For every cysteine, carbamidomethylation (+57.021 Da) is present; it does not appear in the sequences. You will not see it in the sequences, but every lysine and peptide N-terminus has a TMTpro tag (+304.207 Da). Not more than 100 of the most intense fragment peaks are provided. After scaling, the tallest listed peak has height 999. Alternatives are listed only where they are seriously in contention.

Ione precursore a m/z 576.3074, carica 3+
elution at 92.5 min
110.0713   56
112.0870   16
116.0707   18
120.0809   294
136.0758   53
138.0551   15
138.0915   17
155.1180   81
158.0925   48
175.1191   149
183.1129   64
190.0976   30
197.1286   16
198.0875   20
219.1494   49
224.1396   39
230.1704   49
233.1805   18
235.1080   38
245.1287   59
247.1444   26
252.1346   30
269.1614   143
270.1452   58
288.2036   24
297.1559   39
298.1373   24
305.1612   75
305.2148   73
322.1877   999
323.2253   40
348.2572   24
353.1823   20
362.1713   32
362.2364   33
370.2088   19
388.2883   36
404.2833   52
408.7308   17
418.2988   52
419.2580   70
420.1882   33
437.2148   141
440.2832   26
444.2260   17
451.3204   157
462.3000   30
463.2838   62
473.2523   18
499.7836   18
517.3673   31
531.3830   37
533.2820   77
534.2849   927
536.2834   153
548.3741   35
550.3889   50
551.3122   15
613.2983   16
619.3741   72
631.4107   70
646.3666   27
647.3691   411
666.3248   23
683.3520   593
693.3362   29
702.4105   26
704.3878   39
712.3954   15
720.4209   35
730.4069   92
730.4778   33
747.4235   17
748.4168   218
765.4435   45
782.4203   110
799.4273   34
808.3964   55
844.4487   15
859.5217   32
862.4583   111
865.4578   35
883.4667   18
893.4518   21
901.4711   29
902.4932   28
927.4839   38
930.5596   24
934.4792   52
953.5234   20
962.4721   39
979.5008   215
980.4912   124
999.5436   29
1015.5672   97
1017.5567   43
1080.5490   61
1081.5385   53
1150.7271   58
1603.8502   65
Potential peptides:
1. GGDLTNT(-18.01)VFVDFR, 0.90
Modifications: dehydration on T7
Formula: C72[13C]7H120N18[15N]2O23
Monoisotopic mass: 1725.9011 Da
Precursor mass error: -0.4 ppm
Matched intensity: 67%
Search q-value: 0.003
Protein's organism: Rattus norvegicus
Precursor neutral mass: 1725.900 Da
Residues the ladder does not order: none
Assigned peaks: 112.0870 = imm R-NH3 | 120.0809 = imm F | 155.1180 = internal T(-18.01)V-CO | 158.0925 = y1-NH3 | 175.1191 = y1 | 183.1129 = internal T(-18.01)V | 198.0875 = internal NT(-18.01) | 219.1494 = internal VF-CO | 247.1444 = internal VF | 297.1559 = internal NT(-18.01)V | 305.1612 = y2-NH3 | 305.2148 = tag ion | 322.1877 = y2 | 362.1713 = internal FVD | 362.2364 = b1 | 419.2580 = b2 | 420.1882 = y3-NH3 | 437.2148 = y3 | 444.2260 = internal NT(-18.01)VF | 534.2849 = b3 | 536.2834 = y4 | 619.3741 = a4 | 647.3691 = b4 | 666.3248 = y5-NH3 | 683.3520 = y5 | 720.4209 = a5 | 730.4069 = b5-H2O | 748.4168 = b5 | 782.4203 = y6 | 844.4487 = b6-H2O | 862.4583 = b6 | 865.4578 = y7 | 927.4839 = b7-H2O | 962.4721 = y8-NH3 | 979.5008 = y8 | 1080.5490 = y9

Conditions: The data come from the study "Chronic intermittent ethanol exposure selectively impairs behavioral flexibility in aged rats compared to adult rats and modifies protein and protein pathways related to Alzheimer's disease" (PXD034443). The biological source of the sample is Rattus norvegicus. Conditions of this sample: material: hippocampus; time: young adult (8 weeks old at start); tmt mix: ethanol gavage and water gavage rats; fraction: 2. For digestion, trypsin was used. Note that the instrument was Q Exactive HF.